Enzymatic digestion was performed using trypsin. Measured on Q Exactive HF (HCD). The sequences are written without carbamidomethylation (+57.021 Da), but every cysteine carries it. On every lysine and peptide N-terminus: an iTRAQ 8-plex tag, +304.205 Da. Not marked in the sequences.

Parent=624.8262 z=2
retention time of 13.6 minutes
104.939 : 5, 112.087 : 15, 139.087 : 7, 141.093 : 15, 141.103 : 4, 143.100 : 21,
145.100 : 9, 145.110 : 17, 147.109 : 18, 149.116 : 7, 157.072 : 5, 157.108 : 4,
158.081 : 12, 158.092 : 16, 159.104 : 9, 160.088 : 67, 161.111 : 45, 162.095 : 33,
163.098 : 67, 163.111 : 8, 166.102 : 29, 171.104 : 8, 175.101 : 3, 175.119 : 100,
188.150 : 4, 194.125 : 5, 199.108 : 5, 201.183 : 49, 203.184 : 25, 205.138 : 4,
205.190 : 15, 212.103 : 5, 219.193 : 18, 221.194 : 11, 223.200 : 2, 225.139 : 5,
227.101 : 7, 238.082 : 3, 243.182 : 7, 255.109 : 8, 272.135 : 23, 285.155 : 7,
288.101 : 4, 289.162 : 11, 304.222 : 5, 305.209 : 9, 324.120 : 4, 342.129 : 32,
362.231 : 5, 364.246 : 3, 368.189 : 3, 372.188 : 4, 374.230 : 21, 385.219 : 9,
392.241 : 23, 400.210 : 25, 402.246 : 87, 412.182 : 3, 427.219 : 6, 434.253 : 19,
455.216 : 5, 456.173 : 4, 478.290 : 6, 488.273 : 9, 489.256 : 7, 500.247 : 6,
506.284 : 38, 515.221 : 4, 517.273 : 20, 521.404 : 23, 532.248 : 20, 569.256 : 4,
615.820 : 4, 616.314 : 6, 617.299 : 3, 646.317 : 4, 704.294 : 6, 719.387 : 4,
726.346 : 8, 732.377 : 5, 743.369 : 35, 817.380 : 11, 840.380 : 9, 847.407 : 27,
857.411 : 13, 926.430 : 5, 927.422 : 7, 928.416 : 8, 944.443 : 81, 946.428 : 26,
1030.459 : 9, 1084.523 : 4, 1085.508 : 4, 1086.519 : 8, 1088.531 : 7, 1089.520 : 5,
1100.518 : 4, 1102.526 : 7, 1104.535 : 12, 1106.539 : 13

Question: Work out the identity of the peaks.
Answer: 175.119 = y1+, 289.162 = y2+, 402.246 = y3+, 517.273 = y4+, 646.317 = y5+, 743.369 = y6+, 372.188 = y6++, 857.411 = y7+, 392.241 = b1+, 506.284 = b2+, 732.377 = b4+, 847.407 = b5+, 157.108 = y1-H2O+, 158.092 = y1-NH3+, 272.135 = y2-NH3+, 385.219 = y3-NH3+, 500.247 = y4-NH3+, 726.346 = y6-NH3+, 840.380 = y7-NH3+, 488.273 = b2-H2O+, 489.256 = b2-NH3+, 364.246 = a1+, 478.290 = a2+, 615.820 = precursor-H2O++, 616.314 = precursor-NH3++, 324.120 = internal PED-H2O, 342.129 = internal PED, 455.216 = internal PEDI, 456.173 = internal NPED, 569.256 = internal PEDIN, 112.087 = imm. R-NH3

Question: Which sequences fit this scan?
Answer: SNPEDINR (99%)

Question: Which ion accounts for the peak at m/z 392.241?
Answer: Assignment for m/z 392.241: b1+, i.e. the first residue (S), charge 1+.